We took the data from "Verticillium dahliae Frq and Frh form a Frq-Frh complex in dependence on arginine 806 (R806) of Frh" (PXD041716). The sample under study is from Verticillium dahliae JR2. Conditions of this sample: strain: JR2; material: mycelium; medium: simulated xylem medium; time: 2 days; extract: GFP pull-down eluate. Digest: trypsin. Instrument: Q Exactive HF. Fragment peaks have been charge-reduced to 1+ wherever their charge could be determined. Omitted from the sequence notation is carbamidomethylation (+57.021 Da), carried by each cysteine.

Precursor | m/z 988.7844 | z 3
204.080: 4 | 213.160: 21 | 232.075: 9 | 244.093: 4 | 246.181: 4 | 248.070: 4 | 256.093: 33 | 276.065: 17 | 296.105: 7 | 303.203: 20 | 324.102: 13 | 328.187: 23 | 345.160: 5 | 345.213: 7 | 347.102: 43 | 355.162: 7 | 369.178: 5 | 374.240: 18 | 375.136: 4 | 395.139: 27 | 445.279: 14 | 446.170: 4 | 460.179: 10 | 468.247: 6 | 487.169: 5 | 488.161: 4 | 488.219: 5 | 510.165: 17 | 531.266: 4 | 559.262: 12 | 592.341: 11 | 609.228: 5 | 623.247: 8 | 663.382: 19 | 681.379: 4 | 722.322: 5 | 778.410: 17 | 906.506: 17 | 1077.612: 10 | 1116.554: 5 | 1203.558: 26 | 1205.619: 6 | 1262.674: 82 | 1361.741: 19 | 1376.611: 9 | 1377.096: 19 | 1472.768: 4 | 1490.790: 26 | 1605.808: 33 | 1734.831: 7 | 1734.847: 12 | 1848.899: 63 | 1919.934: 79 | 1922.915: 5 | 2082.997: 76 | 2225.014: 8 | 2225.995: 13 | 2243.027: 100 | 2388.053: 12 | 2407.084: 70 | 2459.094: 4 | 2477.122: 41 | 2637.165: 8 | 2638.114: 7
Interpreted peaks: 204.080 internal CA-CO; 213.160 b2; 232.075 internal CA; 244.093 internal NE; 246.181 y2; 248.070 internal DC-CO; 276.065 internal DC; 296.105 internal YC-CO; 303.203 y3; 324.102 internal YC; 328.187 b3; 347.102 internal DCA; 374.240 y4; 375.136 internal VDC; 395.139 internal CAY; 445.279 y5; 446.170 internal VDCA; 488.161 internal NEDE; 488.219 b4; 510.165 internal DCAY; 559.262 b5; 592.341 y6; 663.382 y7; 681.379 y14++; 722.322 b6; 778.410 y8; 906.506 y9; 1203.558 y22++; 1262.674 y13; 1361.741 y14; 1376.611 y25++; 1472.768 y15-H2O; 1490.790 y15; 1605.808 y16; 1734.847 y17; 1848.899 y18; 1919.934 y19; 2082.997 y20; 2225.014 y21-H2O; 2225.995 y21-NH3; 2243.027 y21; 2459.094 y23-H2O; 2477.122 y23; 2637.165 y24
Possible identities:
* LVDCAYCYANEDEVGEGLKDAFAAGVK (very high)
Mods: only the fixed ones | Chemical formula: C128H194N32O45S2 | Calculated monoisotopic mass: 2963.3317 Da | Mass error: -0.1 ppm | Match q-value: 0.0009 | Source protein: NADP-dependent oxidoreductase domain-containing protein (BJF96_g9469, A0A2J8DSQ4) | Taxon: Verticillium dahliae | Measured neutral mass: 2963.331 Da